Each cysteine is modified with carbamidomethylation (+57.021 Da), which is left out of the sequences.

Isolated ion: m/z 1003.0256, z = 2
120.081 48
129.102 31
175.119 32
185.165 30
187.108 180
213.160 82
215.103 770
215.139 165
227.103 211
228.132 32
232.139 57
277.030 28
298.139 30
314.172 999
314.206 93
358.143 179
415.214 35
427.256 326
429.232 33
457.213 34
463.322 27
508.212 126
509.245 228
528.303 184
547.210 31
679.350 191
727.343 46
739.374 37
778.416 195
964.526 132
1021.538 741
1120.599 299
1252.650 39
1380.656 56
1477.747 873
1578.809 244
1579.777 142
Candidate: DVVITPEMVGSVVGIYNGR
Confidence in the match: almost certain
PTMs: none | Elemental formula: C88H145N23O28S | Calculated monoisotopic mass: 2004.0350 Da | Bond coverage: 12 of 18 | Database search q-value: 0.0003 | Source protein: 40S ribosomal protein S15, putative (Tb07.22O10.360, Q57XN7) | Location: 89-107 | Protein's organism: Trypanosoma brucei
Ion assignments: y1 = 175.119, y2 = 232.139, y4 = 509.245, y6 = 679.350, y7 = 778.416, y9 = 964.526, y10 = 1021.538, y11 = 1120.599, y14 = 1477.747, y14^2 = 739.374, y15 = 1578.809, b2 = 215.103, b3 = 314.172, b4 = 427.256, b5 = 528.303, a2 = 187.108, int(VI-28) = 185.165, int(VI) = 213.160, int(IT) = 215.139, int(PE) = 227.103, int(VIT) = 314.206, int(PEM) = 358.143, int(PEMV) = 457.213

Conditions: The material is from Trypanosoma brucei. Sample details: material: cells; time: bloodstream form. Cleaved with trypsin. Note that the instrument was Q Exactive. The peak lists were processed by MaxQuant, which moves fragments of known charge to their 1+ m/z.